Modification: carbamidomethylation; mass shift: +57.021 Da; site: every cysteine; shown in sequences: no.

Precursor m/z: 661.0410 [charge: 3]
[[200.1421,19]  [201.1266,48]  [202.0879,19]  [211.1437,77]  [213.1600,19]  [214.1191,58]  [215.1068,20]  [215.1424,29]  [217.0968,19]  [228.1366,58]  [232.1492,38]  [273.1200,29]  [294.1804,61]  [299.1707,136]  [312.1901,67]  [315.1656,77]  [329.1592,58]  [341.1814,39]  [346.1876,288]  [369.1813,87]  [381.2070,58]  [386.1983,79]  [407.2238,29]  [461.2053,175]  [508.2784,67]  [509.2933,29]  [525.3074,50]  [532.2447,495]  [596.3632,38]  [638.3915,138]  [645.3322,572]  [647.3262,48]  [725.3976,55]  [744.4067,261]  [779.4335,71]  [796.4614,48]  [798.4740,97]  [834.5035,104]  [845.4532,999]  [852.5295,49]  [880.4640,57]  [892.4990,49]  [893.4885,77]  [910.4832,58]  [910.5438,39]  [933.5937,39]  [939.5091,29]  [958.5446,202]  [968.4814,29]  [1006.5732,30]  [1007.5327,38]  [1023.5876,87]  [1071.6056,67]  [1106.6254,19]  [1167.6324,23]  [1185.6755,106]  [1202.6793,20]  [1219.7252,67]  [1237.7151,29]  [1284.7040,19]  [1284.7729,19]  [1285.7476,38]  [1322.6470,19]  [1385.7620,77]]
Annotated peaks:
211.14,internal PI
213.16,internal VL
214.12,internal VN
228.14,internal NL
294.18,internal PIT-H2O
299.17,b3
312.19,internal PIT
315.17,internal NLS
329.16,y3-NH3
346.19,y3
369.18,b4-NH3
386.20,b4
461.21,y4
525.31,internal PITVN
532.24,y5
638.39,internal PITVNL
645.33,y6
744.41,y7
779.43,b8-NH3
796.46,b8
798.47,y15^2+
845.45,y8
892.50,b9-H2O
893.49,b9-NH3
910.48,b9
958.54,y9
1006.57,b10-NH3
1023.59,b10
1071.61,y10
1167.63,y11-H2O
1185.68,y11
1219.73,b12-H2O
1237.72,b12
1284.70,y12
1385.76,y13
What it could be:
- ANLSPITVNLITVLADNGR, 99%
Monoisotopic mass: 1980.1004 Da
Bonds covered: 13 of 18
Protein: Oligomycin sensitivity conferral protein (LOC110520444, A0A8C7Q087)
Location: 94-112
Protein's organism: Oncorhynchus mykiss
Measured neutral mass: 1980.101 Da
Order not shown by the fragments: A1-L3, P5-I6, N17-R19

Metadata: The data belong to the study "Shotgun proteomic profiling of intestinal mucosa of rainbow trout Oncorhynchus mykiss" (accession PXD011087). Source organism: Oncorhynchus mykiss. The sample: material: posterior intestinal mucosa; treatment: Yersinia ruckeri biotype 1 (CSF007-82) bath exposure; time: 3 days post exposure; extract: FASP tryptic digest. Proteolysis was carried out with trypsin. Mass spectrometer: TripleTOF 5600.